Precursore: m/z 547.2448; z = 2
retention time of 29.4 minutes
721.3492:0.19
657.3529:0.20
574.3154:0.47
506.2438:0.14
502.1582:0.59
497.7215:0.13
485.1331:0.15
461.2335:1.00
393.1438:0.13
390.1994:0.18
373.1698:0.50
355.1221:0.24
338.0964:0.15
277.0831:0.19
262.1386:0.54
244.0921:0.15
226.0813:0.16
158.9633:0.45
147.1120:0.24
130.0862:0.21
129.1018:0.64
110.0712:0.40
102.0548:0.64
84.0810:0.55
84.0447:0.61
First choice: ENEM[Oxidation]LAQDK
Reliability: almost certain, 99%
Modifications: oxidation on M4
Monoisotopic mass: 1092.4757 Da
Error: -0.6 ppm
Matched intensity: 83%
Bonds covered: 7 of 8
Organism: Saccharomyces cerevisiae
Observed mass: 1092.475 Da
Matched peaks:
721.3492:0.19 [y6]
657.3529:0.20 [y6-CH4SO]
574.3154:0.47 [y5]
506.2438:0.14 [?]
502.1582:0.59 [b4-H2O]
497.7215:0.13 [?]
485.1331:0.15 [?]
461.2335:1.00 [y4]
393.1438:0.13 [?]
390.1994:0.18 [y3]
373.1698:0.50 [y3-NH3]
355.1221:0.24 [b3-H2O]
338.0964:0.15 [?]
277.0831:0.19 [int EM[Oxidation]]
262.1386:0.54 [y2]
244.0921:0.15 [b2]
226.0813:0.16 [b2-H2O]
158.9633:0.45 [?]
147.1120:0.24 [y1]
130.0862:0.21 [y1-NH3]
129.1018:0.64 [y1-H2O]
110.0712:0.40 [?]
102.0548:0.64 [a1]
84.0810:0.55 [imm K-NH3]
84.0447:0.61 [imm E-H2O]

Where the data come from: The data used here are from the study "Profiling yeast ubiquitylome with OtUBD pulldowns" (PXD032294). The sample was sourced from Saccharomyces cerevisiae. Conditions of this sample: material: whole cell lysate, affinity pulldown eluate; medium: YPD; time: mid-exponential phase. The protein sample was treated with trypsin for digestion. The peptides were measured on Q Exactive.